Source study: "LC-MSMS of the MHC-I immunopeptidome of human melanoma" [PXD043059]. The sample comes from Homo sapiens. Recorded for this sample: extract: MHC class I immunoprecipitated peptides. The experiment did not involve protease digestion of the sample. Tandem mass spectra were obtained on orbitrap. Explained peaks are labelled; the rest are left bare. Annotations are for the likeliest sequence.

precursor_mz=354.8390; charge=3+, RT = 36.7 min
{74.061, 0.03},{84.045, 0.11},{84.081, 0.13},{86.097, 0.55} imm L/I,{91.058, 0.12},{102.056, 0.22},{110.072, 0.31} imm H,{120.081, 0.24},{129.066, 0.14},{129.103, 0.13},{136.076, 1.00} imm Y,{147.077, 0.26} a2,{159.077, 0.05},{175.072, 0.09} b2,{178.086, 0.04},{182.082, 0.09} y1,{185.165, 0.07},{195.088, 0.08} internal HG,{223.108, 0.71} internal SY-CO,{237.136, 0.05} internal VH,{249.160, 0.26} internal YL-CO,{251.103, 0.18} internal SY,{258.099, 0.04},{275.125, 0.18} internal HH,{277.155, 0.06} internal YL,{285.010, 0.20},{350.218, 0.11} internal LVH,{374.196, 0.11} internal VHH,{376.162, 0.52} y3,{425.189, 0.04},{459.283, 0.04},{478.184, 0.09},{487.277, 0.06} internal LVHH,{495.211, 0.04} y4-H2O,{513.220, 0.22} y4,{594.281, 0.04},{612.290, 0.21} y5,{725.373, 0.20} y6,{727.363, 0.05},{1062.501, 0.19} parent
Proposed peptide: SSYLVHHGY, probability 99%
Formula: C49H67N13O14; Theoretical neutral mass: 1061.4930 Da; Error: +2.0 ppm; Bond coverage: 6 of 8; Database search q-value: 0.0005; Neutral mass: 1061.495 Da